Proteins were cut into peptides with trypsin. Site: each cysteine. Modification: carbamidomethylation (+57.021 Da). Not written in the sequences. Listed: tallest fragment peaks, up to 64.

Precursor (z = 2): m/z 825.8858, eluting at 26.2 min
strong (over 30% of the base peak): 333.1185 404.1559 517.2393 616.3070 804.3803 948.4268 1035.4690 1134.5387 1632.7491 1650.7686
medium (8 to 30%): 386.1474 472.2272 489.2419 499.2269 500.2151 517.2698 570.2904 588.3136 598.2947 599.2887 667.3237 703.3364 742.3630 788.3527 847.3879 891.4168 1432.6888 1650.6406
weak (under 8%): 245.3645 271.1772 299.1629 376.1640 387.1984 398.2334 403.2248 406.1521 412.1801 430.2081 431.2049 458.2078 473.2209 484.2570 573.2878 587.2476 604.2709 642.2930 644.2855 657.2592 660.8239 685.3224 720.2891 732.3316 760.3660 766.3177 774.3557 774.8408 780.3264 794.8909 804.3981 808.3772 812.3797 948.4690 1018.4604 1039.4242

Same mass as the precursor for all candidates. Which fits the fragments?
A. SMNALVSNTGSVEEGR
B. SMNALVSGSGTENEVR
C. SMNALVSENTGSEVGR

B, that is, SMNALVSGSGTENEVR. Matched b and y ions per candidate: 9 for A, 15 for B and 9 for C.

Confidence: 0.99
Annotation: 333.1185 is b3; 376.1640 is a4; 386.1474 is b4-H2O; 398.2334 is int NALV; 403.2248 is y3; 404.1559 is b4; 430.2081 is int MNAL; 489.2419 is a5; 499.2269 is b5-H2O; 500.2151 is b5-NH3; 517.2393 is b5; 517.2698 is y4; 588.3136 is a6; 598.2947 is b6-H2O; 599.2887 is b6-NH3; 616.3070 is b6; 685.3224 is b7-H2O; 703.3364 is b7; 742.3630 is b8-H2O; 760.3660 is b8; 804.3803 is y7; 847.3879 is b9; 891.4168 is y8; 948.4268 is y9; 1035.4690 is y10; 1134.5387 is y11; 1432.6888 is y14; 1650.7686 is precursor